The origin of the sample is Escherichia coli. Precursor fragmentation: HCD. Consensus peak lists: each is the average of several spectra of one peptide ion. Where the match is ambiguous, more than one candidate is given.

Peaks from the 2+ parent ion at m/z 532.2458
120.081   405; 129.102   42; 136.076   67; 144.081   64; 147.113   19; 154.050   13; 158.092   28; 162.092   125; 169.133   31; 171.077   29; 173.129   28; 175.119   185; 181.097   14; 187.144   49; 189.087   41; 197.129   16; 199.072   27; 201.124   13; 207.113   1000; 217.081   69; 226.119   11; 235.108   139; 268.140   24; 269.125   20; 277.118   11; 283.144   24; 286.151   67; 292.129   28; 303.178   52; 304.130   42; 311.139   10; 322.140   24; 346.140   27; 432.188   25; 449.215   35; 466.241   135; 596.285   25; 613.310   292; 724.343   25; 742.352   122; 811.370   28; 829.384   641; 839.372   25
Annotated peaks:
  175.119 y1
  303.178 y2
  466.241 y3
  613.310 y4
  742.352 y5
  829.384 y6
  235.108 b2
  322.140 b3
  158.092 y1-NH3
  286.151 y2-NH3
  449.215 y3-NH3
  596.285 y4-NH3
  724.343 y5-H2O
  811.370 y6-H2O
  304.130 b3-H2O
  207.113 a2
  189.087 internal-SE-CO
  199.072 internal-SE-H2O
  217.081 internal-SE
  277.118 internal-EF
  283.144 internal-FY-CO
  292.129 internal-YQ
  311.139 internal-FY
  120.081 Imm-F
  136.076 Imm-Y
Candidates:
1) SFSEFYQR (prob. 99%)
Source protein: Propionate--CoA ligase (prpE, P77495); Residues: 2-9; Protein's organism: Escherichia coli; Order taken from the database: S1-F2